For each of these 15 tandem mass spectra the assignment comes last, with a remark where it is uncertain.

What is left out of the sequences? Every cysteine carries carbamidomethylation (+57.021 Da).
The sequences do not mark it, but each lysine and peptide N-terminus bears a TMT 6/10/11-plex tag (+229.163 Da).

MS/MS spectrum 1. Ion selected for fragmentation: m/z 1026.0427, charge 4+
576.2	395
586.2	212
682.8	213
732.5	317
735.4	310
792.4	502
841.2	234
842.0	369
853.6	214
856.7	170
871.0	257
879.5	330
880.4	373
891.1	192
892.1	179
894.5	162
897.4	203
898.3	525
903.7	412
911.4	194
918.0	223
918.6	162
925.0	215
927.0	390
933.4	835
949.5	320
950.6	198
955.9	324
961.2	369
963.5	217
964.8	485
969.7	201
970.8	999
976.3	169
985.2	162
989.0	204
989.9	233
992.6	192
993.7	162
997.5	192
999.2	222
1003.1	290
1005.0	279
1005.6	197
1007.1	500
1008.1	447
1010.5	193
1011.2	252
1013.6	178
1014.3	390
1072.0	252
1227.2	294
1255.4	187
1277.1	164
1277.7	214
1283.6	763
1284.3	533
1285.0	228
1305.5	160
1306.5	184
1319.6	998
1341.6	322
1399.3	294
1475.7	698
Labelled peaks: -
First choice: unidentified

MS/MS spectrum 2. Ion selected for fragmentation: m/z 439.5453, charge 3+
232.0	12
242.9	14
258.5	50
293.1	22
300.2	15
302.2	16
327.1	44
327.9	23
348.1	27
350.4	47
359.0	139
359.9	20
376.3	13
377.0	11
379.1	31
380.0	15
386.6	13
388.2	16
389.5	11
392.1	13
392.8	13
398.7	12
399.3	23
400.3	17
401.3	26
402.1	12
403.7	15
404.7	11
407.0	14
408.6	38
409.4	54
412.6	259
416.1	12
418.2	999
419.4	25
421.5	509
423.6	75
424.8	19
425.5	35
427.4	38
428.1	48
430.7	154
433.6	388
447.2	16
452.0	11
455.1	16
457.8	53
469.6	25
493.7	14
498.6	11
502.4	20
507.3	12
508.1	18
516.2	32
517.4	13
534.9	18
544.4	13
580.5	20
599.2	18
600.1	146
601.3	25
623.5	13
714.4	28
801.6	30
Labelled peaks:
379.1,y3 +M(+15.99)GR
516.2,y4 +H
258.5,y4²⁺
359.0,y6²⁺ +NS
600.1,b4
714.4,b5 +N
401.3,b6²⁺ +S
469.6,b7²⁺ +H
433.6,parent-H2O³⁺
601.3,b4+i
First choice: ASPDNSHM(+15.99)GR, secure, 98%

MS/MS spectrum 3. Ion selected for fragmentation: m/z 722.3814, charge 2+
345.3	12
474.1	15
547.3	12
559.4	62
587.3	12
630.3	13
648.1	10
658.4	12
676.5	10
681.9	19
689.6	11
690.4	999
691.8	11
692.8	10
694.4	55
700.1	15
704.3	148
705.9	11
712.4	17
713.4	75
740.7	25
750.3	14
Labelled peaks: -
First choice: unassigned

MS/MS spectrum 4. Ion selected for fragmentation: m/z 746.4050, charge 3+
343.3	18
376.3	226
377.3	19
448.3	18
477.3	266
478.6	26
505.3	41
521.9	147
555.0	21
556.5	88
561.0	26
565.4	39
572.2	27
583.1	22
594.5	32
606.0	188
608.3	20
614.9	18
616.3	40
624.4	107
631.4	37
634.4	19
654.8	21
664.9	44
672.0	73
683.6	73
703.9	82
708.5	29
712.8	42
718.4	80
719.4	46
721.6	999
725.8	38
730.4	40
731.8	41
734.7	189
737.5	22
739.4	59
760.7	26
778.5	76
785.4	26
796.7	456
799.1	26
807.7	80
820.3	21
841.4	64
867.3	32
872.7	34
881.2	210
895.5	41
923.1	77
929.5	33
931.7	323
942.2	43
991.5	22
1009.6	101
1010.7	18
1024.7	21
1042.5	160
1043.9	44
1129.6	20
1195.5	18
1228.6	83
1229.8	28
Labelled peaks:
376.3,y1 +K
477.3,y2 +T
624.4,y3 +F
739.4,y4 +D
895.5,y6 +VG
1009.6,y7 +N
505.3,y7²⁺
555.0,y8²⁺ +V
760.7,y12²⁺
343.3,b1 +I
631.4,b4 +AGC
718.4,b5 +S
929.5,b7 +PN
1042.5,b8 +I
521.9,b8²⁺
1129.6,b9 +S
565.4,b9²⁺
1228.6,b10 +V
672.0,b11²⁺ +N
721.6,b12²⁺ +V
807.7,b14²⁺ +GD
881.2,b15²⁺ +F
931.7,b16²⁺ +T
778.5,y5-H2O
556.5,b9-H2O²⁺
606.0,b10-H2O²⁺
377.3,y1+i
719.4,b5+i
1010.7,y7+i
1229.8,b10+i
First choice: IAGCSPNISVNVGDFTK, secure, 99%

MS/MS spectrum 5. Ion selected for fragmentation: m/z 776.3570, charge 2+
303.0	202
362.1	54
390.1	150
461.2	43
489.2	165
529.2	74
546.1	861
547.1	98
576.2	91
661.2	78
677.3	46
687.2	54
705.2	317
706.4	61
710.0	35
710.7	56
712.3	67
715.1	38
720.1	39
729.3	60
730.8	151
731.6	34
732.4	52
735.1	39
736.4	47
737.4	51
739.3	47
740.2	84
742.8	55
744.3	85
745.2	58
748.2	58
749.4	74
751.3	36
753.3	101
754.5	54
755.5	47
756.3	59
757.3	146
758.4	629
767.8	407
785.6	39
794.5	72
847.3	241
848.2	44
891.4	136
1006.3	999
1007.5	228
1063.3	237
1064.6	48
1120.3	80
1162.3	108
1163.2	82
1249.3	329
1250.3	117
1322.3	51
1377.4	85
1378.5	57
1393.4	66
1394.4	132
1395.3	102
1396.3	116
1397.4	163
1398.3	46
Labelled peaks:
303.0,y2 +QR
546.1,y4 +NE
661.2,y5 +D
847.3,y6 +W
1063.3,y8 +SE
1162.3,y9 +V
390.1,b1 +C
489.2,b2 +V
576.2,b3 +S
705.2,b4 +E
891.4,b5 +W
1006.3,b6 +D
1120.3,b7 +N
1249.3,b8 +E
1377.4,b9 +Q
529.2,y4-NH3
687.2,b4-H2O
362.1,a1
461.2,a2
677.3,a4
547.1,y4+i
706.4,b4+i
848.2,y6+i
1163.2,y9+i
1250.3,b8+i
1378.5,b9+i
First choice: CVSEWDNEQR, secure, 99%

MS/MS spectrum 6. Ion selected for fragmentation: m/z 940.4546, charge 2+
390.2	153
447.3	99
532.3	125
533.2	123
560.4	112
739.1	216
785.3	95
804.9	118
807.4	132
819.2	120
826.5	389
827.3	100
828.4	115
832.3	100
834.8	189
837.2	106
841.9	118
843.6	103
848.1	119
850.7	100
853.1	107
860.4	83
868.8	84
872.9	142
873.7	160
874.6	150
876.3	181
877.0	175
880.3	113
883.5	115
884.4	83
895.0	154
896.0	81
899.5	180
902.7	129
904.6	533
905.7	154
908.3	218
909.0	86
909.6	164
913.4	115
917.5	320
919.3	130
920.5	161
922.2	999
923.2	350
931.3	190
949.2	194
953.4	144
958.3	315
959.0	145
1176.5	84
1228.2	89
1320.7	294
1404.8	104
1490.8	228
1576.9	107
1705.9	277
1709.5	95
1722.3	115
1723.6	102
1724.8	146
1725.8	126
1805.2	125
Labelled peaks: -
First choice: unknown

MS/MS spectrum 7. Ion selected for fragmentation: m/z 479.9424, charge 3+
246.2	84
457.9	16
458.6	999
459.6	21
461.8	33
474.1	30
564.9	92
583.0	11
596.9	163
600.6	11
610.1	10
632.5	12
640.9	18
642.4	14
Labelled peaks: -
First choice: no confident match

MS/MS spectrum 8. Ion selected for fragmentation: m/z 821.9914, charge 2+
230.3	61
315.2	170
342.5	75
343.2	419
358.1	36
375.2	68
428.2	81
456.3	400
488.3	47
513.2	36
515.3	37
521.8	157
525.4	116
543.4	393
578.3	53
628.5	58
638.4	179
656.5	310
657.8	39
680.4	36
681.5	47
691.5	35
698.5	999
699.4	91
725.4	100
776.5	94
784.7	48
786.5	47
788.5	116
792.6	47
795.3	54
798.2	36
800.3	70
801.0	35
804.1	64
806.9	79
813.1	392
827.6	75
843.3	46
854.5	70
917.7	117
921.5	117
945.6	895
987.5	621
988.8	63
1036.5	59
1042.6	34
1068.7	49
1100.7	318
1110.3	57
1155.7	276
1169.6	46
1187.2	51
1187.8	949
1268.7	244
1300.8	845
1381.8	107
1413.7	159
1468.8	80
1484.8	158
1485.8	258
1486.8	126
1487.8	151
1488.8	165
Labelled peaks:
375.2,y3 +ISR
488.3,y4 +I
698.5,y6 +PL
827.6,y7 +E
987.5,y8 +C
1100.7,y9 +I
1187.8,y10 +S
1300.8,y11 +L
343.2,b1 +L
456.3,b2 +L
543.4,b3 +S
656.5,b4 +I
945.6,b6 +CE
1042.6,b7 +P
1155.7,b8 +L
1268.7,b9 +I
1381.8,b10 +I
1468.8,b11 +S
680.4,y6-H2O
681.5,y6-NH3
1169.6,y10-H2O
525.4,b3-H2O
638.4,b4-H2O
315.2,a1
428.2,a2
515.3,a3
628.5,a4
788.5,a5
813.1,parent-H2O²⁺
699.4,y6+i
First choice: LLSICEPLIISR, secure, 99%

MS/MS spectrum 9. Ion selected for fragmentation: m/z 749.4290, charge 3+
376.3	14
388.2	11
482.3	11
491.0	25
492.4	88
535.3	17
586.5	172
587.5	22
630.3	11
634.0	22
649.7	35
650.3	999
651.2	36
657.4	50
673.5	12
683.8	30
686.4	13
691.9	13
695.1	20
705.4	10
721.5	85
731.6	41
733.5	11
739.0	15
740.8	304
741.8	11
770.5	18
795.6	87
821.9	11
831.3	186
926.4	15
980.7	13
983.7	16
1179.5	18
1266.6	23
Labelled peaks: -
First choice: unknown

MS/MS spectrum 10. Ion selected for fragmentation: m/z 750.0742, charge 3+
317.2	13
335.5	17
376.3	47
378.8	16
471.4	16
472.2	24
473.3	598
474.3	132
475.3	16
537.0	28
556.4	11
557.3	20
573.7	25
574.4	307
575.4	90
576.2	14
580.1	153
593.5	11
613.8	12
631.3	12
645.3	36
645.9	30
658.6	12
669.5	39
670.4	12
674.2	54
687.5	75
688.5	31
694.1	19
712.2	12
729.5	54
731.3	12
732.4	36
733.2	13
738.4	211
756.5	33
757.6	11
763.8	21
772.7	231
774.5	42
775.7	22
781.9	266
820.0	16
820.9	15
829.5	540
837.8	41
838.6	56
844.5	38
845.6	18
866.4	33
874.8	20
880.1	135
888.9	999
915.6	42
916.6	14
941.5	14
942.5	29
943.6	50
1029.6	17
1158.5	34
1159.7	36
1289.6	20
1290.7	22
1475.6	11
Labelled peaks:
376.3,y1 +K
473.3,y2 +P
574.4,y3 +T
687.5,y4 +L
774.5,y5 +S
844.5,b5
915.6,b6 +A
1029.6,b7 +N
1158.5,b8 +E
580.1,b8²⁺
1289.6,b9 +M
645.3,b9²⁺
837.8,b13²⁺
888.9,b14²⁺ +T
557.3,y3-NH3
669.5,y4-H2O
756.5,y5-H2O
942.5,y7-NH3
772.7,b12-H2O²⁺ or b12-NH3²⁺
474.3,y2+i
575.4,y3+i
670.4,y4-H2O+i
688.5,y4+i
757.6,y5-H2O+i
845.6,b5+i
916.6,b6+i
First choice: LICDIANEMGQSLTPK, secure, 99%

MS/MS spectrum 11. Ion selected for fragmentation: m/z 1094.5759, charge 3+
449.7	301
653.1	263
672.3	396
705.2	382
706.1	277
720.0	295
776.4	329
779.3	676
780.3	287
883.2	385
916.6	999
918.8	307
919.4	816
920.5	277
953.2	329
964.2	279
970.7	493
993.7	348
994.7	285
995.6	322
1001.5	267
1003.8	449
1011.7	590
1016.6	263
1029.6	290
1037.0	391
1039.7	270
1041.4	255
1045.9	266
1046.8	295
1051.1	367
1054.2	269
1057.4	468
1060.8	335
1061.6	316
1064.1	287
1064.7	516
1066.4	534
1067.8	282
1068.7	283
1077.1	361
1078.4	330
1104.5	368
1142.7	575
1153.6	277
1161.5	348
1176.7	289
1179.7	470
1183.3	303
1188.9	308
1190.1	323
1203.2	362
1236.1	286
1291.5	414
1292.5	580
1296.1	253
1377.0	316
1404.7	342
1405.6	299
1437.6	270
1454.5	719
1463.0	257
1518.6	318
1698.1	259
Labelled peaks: -
First choice: no reliable match

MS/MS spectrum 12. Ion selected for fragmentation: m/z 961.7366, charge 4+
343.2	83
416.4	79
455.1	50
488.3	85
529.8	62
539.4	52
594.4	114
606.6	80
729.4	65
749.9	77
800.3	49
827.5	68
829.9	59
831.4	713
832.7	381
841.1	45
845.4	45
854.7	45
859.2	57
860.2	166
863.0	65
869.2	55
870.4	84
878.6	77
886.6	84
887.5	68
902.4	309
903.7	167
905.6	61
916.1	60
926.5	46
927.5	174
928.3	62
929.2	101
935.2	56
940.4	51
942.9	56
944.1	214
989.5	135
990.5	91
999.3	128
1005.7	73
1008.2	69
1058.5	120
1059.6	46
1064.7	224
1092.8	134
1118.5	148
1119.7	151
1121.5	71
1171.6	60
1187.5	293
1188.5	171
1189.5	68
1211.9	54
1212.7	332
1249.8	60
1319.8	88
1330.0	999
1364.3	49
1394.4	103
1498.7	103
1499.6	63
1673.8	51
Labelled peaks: -
First choice: no peptide assigned

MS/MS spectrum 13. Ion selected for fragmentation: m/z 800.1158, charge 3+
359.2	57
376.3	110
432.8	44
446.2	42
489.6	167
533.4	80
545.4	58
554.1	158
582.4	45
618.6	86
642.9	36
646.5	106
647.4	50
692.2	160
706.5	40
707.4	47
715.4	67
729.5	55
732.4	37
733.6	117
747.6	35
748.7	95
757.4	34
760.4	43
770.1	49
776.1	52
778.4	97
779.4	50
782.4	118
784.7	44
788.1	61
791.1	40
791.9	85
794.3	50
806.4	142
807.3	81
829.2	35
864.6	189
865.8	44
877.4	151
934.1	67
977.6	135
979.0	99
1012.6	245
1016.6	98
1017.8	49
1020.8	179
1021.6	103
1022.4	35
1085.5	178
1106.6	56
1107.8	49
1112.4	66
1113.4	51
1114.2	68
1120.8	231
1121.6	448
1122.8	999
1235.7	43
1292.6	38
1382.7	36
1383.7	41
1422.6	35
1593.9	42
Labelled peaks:
376.3,y1 +K
733.6,y2 +K
864.6,y3 +M
432.8,y3²⁺
489.6,y4²⁺ +I
1106.6,y5 +E
554.1,y5²⁺
1235.7,y6 +E
618.6,y6²⁺
1382.7,y7 +F
692.2,y7²⁺
748.7,y8²⁺ +I
877.4,y10²⁺ +CP
1020.8,y13²⁺ +SSL
359.2,b1 +E
446.2,b2 +S
533.4,b3 +S
646.5,b4 +L
806.4,b5 +C
1016.6,b7 +PI
582.4,b8²⁺ +F
1292.6,b9 +E
788.1,y9-H2O²⁺
778.4,a5
647.4,b4+i
807.3,b5+i
865.8,y3+i
1017.8,b7+i
1107.8,y5+i
First choice: ESSLCPIFEEIMKK, secure, 99%

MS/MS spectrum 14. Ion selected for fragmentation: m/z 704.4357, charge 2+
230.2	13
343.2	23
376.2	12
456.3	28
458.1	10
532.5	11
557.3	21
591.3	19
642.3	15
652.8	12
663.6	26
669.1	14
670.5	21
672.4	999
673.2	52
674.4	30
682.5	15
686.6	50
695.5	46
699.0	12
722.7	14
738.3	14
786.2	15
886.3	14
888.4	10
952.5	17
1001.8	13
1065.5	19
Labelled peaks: -
First choice: unknown

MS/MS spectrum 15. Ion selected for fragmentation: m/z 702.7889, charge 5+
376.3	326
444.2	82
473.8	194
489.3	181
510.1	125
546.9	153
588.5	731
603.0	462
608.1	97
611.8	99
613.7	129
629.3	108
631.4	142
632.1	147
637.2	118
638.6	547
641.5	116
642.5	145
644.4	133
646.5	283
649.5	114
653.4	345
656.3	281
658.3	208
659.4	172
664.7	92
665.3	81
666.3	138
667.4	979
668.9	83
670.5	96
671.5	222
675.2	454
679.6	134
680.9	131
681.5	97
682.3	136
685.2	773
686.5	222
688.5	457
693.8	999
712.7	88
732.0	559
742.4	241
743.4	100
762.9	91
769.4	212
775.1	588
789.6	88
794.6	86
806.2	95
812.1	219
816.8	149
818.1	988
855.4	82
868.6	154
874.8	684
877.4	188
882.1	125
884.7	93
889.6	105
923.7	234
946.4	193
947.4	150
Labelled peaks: -
First choice: none found

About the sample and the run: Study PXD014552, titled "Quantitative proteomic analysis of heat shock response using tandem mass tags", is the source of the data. Sample species: Saccharomyces cerevisiae. Yeast proteome changes during the heat shock response were quantified with TMT 2-plex labelling to assess the precision of peptide-level quantitation using multinotch MS3. Each labelled mix combines two conditions, was fractionated by basic-pH reversed-phase chromatography, and was analysed as a series of fractions; three such experiments were run. Low-resolution MS/MS; allow 0.5 m/z on fragment masses.